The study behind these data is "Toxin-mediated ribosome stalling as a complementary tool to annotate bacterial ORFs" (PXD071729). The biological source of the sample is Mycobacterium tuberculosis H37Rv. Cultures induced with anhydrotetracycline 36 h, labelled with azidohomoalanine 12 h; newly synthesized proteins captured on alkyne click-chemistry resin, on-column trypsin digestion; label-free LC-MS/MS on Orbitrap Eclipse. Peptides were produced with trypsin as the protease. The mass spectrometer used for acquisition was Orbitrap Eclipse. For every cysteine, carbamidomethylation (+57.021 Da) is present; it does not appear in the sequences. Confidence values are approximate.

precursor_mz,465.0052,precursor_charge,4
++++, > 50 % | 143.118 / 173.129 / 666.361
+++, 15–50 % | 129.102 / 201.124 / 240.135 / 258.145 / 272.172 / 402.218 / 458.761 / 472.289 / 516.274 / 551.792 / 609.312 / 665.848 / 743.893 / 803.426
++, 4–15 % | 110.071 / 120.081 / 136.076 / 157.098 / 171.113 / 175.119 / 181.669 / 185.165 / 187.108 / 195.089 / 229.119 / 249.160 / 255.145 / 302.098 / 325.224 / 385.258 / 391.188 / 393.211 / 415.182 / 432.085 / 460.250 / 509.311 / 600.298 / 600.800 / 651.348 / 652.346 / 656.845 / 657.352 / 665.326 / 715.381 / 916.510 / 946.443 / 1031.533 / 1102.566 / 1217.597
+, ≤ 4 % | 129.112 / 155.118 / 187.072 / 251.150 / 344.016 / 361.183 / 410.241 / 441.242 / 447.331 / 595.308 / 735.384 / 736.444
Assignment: GLSIGVLDADIHGHSIPR
Match confidence: 0.99
Modifications: none | Molecular formula: C81H133N25O25 | Theoretical neutral mass: 1855.9904 Da | Share of listed intensity explained: 88% | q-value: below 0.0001 | From protein: Iron-sulfur cluster carrier protein (mrp, P9WJN7) | Residues: 146-163 | Species: Mycobacterium tuberculosis | Measured neutral mass: 1855.992 Da
Fragment matches:
  110.071 imm. H
  129.102 internal GV-CO
  129.112 imm. R
  143.118 a_2
  157.098 internal GV
  171.113 b_2
  173.129 internal LS-CO
  175.119 y_1
  187.072 internal DA
  195.089 internal HG
  201.124 internal LS
  229.119 internal LD
  240.135 b_3-H2O
  251.150 internal IH
  255.145 y_2-NH3
  258.145 b_3
  272.172 y_2
  302.098 internal DAD
  385.258 y_3
  393.211 y_7-H2O 2+
  402.218 y_7 2+
  410.241 b_5-H2O
  415.182 internal LDAD
  458.761 y_8 2+
  472.289 y_4
  509.311 b_6-H2O
  516.274 y_9 2+
  551.792 y_10 2+
  600.298 y_11-H2O 2+
  609.312 y_11 2+
  656.845 y_12-H2O 2+
  657.352 y_12-H2O 2+ isotope
  665.848 y_12 2+
  666.361 y_6
  715.381 y_13 2+
  735.384 y_14-NH3 2+
  743.893 y_14 2+
  803.426 y_7
  916.510 y_8
  1031.533 y_9
  1102.566 y_10
  1217.597 y_11